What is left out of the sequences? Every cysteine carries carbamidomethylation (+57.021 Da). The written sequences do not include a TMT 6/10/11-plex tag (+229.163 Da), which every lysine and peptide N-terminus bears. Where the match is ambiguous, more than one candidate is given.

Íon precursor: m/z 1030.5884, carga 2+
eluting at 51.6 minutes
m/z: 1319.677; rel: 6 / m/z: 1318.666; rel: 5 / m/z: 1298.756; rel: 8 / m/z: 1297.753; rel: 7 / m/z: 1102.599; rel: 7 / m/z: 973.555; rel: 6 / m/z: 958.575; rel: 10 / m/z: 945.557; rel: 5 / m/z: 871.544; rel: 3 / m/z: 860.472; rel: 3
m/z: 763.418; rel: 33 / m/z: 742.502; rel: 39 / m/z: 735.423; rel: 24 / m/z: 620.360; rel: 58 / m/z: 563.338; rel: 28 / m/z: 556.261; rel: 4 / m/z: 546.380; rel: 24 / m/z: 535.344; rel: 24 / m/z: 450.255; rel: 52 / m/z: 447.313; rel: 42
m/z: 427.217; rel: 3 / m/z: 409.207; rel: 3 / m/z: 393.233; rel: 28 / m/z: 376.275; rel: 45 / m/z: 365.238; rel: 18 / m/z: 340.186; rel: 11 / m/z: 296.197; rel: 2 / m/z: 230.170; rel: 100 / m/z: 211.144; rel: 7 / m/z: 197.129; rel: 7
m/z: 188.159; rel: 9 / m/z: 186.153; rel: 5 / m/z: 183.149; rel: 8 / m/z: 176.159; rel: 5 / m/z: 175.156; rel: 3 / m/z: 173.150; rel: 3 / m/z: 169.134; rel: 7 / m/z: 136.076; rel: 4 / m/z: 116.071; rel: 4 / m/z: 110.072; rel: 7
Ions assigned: {"y1 +K": 376.275, "y2 +A": 447.313, "y3 +V": 546.380, "y5 +PV": 742.502, "y6 +E": 871.544, "y7 +S": 958.575, "y10 +PLE": 1297.753, "b1 +Y": 393.233, "b2 +G": 450.255, "b3 +I": 563.338, "b4 +G": 620.360, "b5 +E(+14.02)": 763.418, "b6 +P": 860.472, "b7 +L": 973.555, "b8 +E": 1102.599, "b10 +SE": 1318.666, "a1": 365.238, "a3": 535.344, "a5": 735.423, "a7": 945.557, "internal-PV-CO": 169.134, "internal-PL-CO": 183.149, "internal-PV": 197.129, "internal-PL": 211.144, "internal-PVV": 296.197, "internal-PLE": 340.186, "internal-PLES": 427.217, "internal-PLESE": 556.261, "immonium Y": 136.076, "tag ion": 230.170, "y10 isotope": 1298.756, "b10 isotope": 1319.677}
Sequences that fit:
- YGIGE(+14.02)PLESEPVVAK | 90%
Precursor mass error: +0.7 ppm; Bond coverage: 13 of 14; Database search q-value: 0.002; From protein: Titin (Ttn, A2ASS6); Species: Mus musculus; Neutral mass: 2059.162 Da; Residues whose order the peaks leave open: P11-V12

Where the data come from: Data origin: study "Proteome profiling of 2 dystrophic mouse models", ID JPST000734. Organism: Mus musculus. Conditions of this sample: strain: C57BL/6 background; material: tibialis anterior muscle; health: mixed: healthy and Duchenne muscular dystrophy models; multiplexed genotypes: wild type, mdx, mdx52 (3 mice each); fraction: IEF fraction 57. Cleavage enzyme: trypsin. Run on Q Exactive, fragmented with HCD.